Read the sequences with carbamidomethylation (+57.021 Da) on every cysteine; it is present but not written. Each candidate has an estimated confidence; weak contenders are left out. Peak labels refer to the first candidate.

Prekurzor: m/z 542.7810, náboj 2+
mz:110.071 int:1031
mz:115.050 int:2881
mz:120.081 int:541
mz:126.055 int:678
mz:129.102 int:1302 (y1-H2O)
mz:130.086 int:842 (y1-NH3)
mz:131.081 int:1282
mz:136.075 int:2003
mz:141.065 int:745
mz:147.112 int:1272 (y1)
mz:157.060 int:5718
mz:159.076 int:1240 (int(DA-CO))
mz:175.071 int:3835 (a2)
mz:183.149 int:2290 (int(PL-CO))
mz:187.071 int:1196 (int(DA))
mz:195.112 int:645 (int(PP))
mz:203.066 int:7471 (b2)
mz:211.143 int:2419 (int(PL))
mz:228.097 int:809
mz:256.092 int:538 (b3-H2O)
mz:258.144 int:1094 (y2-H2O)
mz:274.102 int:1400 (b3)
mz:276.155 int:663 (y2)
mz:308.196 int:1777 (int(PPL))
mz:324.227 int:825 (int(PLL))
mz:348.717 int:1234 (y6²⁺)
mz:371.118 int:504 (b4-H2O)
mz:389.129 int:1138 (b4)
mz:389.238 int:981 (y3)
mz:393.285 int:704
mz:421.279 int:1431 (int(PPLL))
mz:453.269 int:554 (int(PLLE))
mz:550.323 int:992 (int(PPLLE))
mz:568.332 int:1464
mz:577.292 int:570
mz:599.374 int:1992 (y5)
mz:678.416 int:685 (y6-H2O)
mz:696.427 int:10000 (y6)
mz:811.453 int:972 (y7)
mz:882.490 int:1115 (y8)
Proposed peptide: SDADPPLLEK
Estimated probability: 0.99
Share of listed intensity explained: 73%; Bond coverage: 7 of 9; Order not shown by the fragments: S1-D2, P6-L7

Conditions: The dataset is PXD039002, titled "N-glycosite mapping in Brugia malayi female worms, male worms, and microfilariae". The sample analysed here came from Brugia malayi. The study maps N-linked glycosylation sites across the proteome of the filarial parasite Brugia malayi at three host stages: adult female worms, adult male worms and microfilariae. Tryptic peptides were deglycosylated with PNGase F in 18O water, either without enrichment (total) or after Fbs1-GYR enrichment of N-glycopeptides. Each stage sample was a pooled lysate analysed in technical triplicate. The sample: material: microfilariae; time: microfilariae; treatment: PNGase F deglycosylation in 18O water; extract: total tryptic peptides (no enrichment). The digest was prepared with trypsin. Fragmentation: HCD; instrument: Q Exactive.